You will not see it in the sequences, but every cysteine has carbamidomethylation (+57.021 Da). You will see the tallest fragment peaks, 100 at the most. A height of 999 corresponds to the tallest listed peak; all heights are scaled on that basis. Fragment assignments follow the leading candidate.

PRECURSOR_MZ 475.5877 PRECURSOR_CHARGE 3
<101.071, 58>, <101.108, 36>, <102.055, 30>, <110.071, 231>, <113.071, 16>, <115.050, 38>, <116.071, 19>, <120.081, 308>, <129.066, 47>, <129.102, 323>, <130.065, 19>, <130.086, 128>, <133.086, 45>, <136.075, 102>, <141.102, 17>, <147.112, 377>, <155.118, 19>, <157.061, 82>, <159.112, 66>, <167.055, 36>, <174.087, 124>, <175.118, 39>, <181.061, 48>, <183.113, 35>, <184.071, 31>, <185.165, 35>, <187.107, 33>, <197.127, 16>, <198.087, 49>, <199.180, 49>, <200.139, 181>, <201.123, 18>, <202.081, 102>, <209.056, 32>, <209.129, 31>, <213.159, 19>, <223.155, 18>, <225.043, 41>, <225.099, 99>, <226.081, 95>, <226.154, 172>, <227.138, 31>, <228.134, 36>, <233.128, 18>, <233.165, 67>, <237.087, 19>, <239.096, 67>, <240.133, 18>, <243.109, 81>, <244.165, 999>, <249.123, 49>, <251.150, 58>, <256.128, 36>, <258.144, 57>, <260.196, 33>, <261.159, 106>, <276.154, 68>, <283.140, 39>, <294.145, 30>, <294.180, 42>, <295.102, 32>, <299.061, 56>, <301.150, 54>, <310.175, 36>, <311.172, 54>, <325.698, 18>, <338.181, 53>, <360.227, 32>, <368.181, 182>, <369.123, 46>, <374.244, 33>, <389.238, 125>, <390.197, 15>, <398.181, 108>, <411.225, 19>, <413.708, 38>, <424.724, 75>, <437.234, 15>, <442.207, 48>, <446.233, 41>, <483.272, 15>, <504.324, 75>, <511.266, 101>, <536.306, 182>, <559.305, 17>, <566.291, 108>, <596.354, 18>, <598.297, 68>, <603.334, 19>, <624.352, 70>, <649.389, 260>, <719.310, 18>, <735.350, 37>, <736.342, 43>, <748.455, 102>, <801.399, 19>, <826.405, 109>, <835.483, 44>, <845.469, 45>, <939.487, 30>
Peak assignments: 101.071 = a(1), 101.108 = imm(K), 110.071 = imm(H), 129.102 = y(1)-H2O, 130.086 = y(1)-NH3, 136.075 = imm(Y), 147.112 = y(1), 225.099 = b(2)-H2O, 226.081 = b(2)-NH3, 226.154 = y(2)-H2O, 227.138 = y(2)-NH3, 243.109 = b(2), 244.165 = y(2), 338.181 = b(3)-H2O, 368.181 = b(6)-H2O++, 398.181 = internal-PYH, 424.724 = b(7)-H2O++, 511.266 = internal-LPYH, 559.305 = y(5), 598.297 = b(5)-H2O, 624.352 = internal-PYHLL, 735.350 = b(6)-H2O, 736.342 = b(6)-NH3
Matches:
  QNLPYHLLSDPK	probable, 90%
Mods: none
Formula: C65H101N17O19
Calculated monoisotopic mass: 1423.7460 Da
Mass error: -3.3 ppm
Matched intensity: 46%
Cleavages seen: 4 of 11
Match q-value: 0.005
Source protein: Peroxiredoxin DOT5 (DOT5, P40553)

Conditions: Sample from Saccharomyces cerevisiae. Benchmark study testing how statistical analysis affects the detection of differentially abundant proteins in label-free LC-MS/MS. Four samples with a constant yeast tryptic digest background were spiked with six proteins at different known amounts, and each sample was analysed in three acquisitions. This project holds the OpenMS analysis exported to mzTab. Sample conditions: strain: S288c (ATCC 204508); material: tryptic digest of whole cells with spiked-in protein digests; spike-in mixture: sample 1. Proteolytic enzyme: trypsin. Instrument: Q Exactive, HCD.